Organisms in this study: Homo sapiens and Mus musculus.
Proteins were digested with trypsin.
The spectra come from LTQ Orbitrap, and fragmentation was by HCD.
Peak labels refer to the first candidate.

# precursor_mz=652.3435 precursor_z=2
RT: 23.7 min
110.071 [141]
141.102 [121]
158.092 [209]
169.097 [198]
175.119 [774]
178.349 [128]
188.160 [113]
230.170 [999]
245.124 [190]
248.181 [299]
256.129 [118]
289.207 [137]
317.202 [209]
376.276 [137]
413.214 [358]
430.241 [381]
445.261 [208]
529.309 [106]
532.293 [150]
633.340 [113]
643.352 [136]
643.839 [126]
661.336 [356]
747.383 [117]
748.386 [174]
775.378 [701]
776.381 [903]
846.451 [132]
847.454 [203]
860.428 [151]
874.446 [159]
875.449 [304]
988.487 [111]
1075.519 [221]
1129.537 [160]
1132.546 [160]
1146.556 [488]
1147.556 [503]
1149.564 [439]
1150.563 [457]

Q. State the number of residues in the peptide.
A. Residues: 10.

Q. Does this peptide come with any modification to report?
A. Modified: yes (a TMT 6/10/11-plex tag on the N-terminus).

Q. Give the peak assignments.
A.
175.119 → y1 +R
430.241 → y4 +PAS
529.309 → y5 +V
643.352 → y6 +N
317.202 → b1 +[+229.1629]-S
445.261 → b2 +Q
532.293 → b3 +S
661.336 → b4 +E
775.378 → b5 +N
874.446 → b6 +V
158.092 → y1-17
245.124 → y2-17
413.214 → y4-17
289.207 → a1
633.340 → a4
747.383 → a5
846.451 → a6
256.129 → int(PAS)
230.170 → intact tag

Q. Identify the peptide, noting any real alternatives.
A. [+229.1629]-SQSENVPASR
How sure: 99%

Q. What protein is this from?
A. Zinc finger protein 292 (ZNF292, O60281, Homo sapiens), residues 1992 to 2001.

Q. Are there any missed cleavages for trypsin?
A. None.